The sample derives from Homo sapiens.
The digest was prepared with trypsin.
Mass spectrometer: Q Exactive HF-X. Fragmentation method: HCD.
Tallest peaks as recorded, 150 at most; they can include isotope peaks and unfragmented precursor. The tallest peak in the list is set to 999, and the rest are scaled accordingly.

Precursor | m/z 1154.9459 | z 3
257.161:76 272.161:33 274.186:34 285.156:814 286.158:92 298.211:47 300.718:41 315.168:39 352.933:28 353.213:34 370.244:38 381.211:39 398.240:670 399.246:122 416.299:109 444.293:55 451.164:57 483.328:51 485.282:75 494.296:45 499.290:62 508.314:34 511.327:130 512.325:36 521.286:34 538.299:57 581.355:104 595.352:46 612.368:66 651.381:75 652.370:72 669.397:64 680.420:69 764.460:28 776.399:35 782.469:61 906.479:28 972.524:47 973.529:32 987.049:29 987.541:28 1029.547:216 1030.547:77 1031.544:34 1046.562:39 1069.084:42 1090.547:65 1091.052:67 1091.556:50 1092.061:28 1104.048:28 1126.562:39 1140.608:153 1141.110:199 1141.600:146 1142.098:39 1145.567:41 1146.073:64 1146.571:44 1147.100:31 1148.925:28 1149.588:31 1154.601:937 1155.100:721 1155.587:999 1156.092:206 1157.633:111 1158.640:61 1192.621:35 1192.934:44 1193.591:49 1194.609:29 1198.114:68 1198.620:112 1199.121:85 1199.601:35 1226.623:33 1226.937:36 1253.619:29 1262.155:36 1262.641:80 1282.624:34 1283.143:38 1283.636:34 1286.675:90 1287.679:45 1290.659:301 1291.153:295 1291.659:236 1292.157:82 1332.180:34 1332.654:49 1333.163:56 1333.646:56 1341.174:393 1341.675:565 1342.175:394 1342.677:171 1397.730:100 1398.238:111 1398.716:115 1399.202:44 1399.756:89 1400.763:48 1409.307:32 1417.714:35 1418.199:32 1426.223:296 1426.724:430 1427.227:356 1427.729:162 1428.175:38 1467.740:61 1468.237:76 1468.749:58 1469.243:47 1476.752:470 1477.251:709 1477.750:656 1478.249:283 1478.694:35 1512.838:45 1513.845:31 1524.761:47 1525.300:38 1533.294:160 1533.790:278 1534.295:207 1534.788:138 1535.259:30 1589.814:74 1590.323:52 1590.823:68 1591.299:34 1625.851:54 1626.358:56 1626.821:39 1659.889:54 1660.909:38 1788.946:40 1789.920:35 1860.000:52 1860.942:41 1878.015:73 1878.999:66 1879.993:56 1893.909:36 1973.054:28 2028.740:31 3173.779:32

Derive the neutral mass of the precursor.
Neutral mass: 3461.816 Da; formula: (m/z − 1.00728) × 3.

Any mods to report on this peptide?
The answer is no.

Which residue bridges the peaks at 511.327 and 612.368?
Observed 101.041, residue mass 101.048, matched to threonine (T).

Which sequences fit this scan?
#1 NVALITGITGQDGSYLAEFLLEKGYEVHGIVR | 0.99

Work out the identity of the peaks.
ion	m/z
a3	257.161
internal ITG	272.161
y2	274.186
b3	285.156
b3 isotope	286.158
internal ALI	298.211
internal EKG	315.168
y3-17	370.244
b4-17	381.211
b4	398.240
b4 isotope	399.246
y4	444.293
a5	483.328
b5-17	494.296
b5	511.327
y5	581.355
b6-17	595.352
b6	612.368
b7-18	651.381
b7-17	652.370
b7	669.397
y6	680.420
b8-18	764.460
b8	782.469
y8	972.524
y8 isotope	973.529
y17^2+	987.049
y9	1029.547
y9 isotope	1030.547
y9 2nd isotope	1031.544
y20^2+	1140.608
y20^2+ isotope	1141.110
prec-18^3+	1148.925
y10	1157.633
y10 isotope	1158.640
y21^2+	1198.114
y21^2+ isotope	1198.620
y21^2+ 2nd isotope	1199.121
y22-17^2+	1253.619
y22^2+	1262.155
y11	1286.675
y11 isotope	1287.679
y23^2+	1290.659
y23^2+ isotope	1291.153
y23^2+ 2nd isotope	1291.659
y23^2+ 3rd isotope	1292.157
y24-18^2+	1332.180
y24-17^2+	1332.654
y24-17^2+ isotope	1333.163
y24^2+	1341.174
y24^2+ isotope	1341.675
y24^2+ 2nd isotope	1342.175
y24^2+ 3rd isotope	1342.677
y25^2+	1397.730
y25^2+ isotope	1398.238
y12	1399.756
y12 isotope	1400.763
y26-17^2+	1417.714
y26^2+	1426.223
y26^2+ isotope	1426.724
y26^2+ 2nd isotope	1427.227
y26^2+ 3rd isotope	1427.729
y27-18^2+	1467.740
y27-18^2+ isotope	1468.237
y27-18^2+ 2nd isotope	1468.749
y27-18^2+ 3rd isotope	1469.243
y27^2+	1476.752
y27^2+ isotope	1477.251
y27^2+ 2nd isotope	1477.750
y27^2+ 3rd isotope	1478.249
y13	1512.838
y13 isotope	1513.845
y28-17^2+	1524.761
y28^2+	1533.294
y28^2+ isotope	1533.790
y28^2+ 2nd isotope	1534.295
y28^2+ 3rd isotope	1534.788
y29^2+	1589.814
y29^2+ isotope	1590.323
y29^2+ 2nd isotope	1590.823
y14	1659.889
y15	1788.946
y16	1860.000
y17	1973.054

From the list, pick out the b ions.
b3, b4, b5, b6, b7 and b8.

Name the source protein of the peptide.
GDP-mannose 4,6 dehydratase (GMDS, O60547), residues 24 to 55.